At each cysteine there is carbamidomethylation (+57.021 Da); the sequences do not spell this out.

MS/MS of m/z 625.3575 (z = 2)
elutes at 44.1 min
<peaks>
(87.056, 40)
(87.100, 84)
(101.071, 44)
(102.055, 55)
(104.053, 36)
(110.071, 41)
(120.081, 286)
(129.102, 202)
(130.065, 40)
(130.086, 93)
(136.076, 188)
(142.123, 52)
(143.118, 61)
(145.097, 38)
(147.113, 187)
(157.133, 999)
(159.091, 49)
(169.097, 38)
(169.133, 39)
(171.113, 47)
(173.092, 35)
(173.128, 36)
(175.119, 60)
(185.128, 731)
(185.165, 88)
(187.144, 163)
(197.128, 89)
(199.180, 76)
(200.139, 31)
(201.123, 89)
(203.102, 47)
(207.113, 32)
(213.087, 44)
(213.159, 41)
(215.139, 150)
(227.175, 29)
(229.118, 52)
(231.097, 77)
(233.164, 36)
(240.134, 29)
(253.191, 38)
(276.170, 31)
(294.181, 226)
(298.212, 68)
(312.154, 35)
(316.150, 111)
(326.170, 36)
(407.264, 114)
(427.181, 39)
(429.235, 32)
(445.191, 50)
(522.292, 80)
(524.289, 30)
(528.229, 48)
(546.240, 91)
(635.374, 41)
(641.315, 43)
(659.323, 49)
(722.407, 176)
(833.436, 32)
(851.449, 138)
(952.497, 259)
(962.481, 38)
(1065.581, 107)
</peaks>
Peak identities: y1 at 147.11 | y2 at 294.18 | y3 at 407.26 | y4 at 522.29 | y5 at 635.37 | y6 at 722.41 | y7 at 851.45 | y8 at 952.50 | y9 at 1065.58 | b2 at 185.13 | b3 at 298.21 | y1-H2O at 129.10 | y1-NH3 at 130.09 | y2-H2O at 276.17 | y7-H2O at 833.44 | y9-H2O(2+) at 524.29 | a2 at 157.13 | int. SL-CO at 173.13 | int. LT-CO at 187.14 | int. LT-H2O at 197.13 | int. LL-CO at 199.18 | int. SL at 201.12 | int. TE-CO at 203.10 | int. TE-H2O at 213.09 | int. LT at 215.14 | int. LL at 227.18 | int. LD at 229.12 | int. TE at 231.10 | int. SLD at 316.15 | int. SLDI at 429.24 | int. ESLD at 445.19 | imm(E) at 102.06 | imm(F) at 120.08
Sequences that fit:
1. ALLTESLDIFK	99%
Modified residues: none
Chemical formula: C58H96N12O18
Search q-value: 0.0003
Precursor neutral mass: 1248.700 Da

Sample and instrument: Proteolysis: trypsin. Mass spectrometer Q Exactive, fragmentation HCD.